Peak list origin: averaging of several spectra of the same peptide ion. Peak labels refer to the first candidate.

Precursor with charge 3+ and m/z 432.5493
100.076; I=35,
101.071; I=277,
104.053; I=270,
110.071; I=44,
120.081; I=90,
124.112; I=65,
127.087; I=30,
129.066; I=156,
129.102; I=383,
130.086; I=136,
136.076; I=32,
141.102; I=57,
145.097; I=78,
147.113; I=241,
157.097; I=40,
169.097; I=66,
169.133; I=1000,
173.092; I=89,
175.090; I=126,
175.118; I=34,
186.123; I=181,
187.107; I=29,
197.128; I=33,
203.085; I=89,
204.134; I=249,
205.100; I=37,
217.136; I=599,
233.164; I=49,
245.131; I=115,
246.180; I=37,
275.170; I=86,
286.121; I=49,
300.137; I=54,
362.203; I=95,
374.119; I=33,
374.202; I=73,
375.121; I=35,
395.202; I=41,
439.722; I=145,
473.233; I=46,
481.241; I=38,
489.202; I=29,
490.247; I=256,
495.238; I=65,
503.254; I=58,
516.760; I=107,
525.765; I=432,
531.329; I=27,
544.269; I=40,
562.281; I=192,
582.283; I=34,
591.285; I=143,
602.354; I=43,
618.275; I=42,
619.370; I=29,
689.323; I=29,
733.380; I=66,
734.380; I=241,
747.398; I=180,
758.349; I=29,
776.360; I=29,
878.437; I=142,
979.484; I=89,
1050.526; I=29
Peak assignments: 147.113: y1 +K, 204.134: y2 +G, 275.170: y3 +A, 362.203: y4 +S, 562.281: y6 +EA, 245.131: b2 +LM, 129.102: y1-H2O, 130.086: y1-NH3, 186.123: y2-H2O, 187.107: y2-NH3, 173.092: y4-NH3 2+, 544.269: y6-H2O, 217.136: a2, 104.053: imm. M
Sequence: LMATMK[Carboxymethyl]EASAGK (0.99)
Molecular formula: C53H94N14O19S2
Explained intensity: 35%
Protein's organism: Escherichia coli
Residues whose order the peaks leave open: L1-M2, A3-K6, E7-A8

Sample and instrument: Sample species: Escherichia coli. Precursor fragmentation: HCD.